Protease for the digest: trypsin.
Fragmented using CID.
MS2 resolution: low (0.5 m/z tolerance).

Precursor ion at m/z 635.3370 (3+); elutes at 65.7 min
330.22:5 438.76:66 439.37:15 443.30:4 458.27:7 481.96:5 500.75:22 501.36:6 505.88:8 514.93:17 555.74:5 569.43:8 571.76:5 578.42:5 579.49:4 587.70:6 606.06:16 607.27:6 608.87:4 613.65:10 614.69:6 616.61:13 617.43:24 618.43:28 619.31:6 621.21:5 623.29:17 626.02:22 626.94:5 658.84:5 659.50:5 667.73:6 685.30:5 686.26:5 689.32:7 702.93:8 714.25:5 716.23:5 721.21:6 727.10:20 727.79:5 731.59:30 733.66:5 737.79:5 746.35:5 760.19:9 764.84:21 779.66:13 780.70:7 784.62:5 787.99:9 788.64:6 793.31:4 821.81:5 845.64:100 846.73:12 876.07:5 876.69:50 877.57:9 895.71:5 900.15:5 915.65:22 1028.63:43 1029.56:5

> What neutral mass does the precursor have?
M = (m/z − 1.00728) × 3 = 1902.989 Da.

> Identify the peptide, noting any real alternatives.
TLDIGGDKDIPYLNLEK (prob. 0.99)

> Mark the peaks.
616.61 = y5+, 779.66 = y6+, 876.69 = y7+, 438.76 = y7++, 702.93 = y12++, 731.59 = y13++, 787.99 = y14++, 845.64 = y15++, 915.65 = b9+, 1028.63 = b10+, 514.93 = b10++, 780.70 = y6+ M+1, 877.57 = y7+ M+1, 1029.56 = b10+ M+1

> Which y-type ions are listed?
y5, y6, y7, y12, y13, y14 and y15.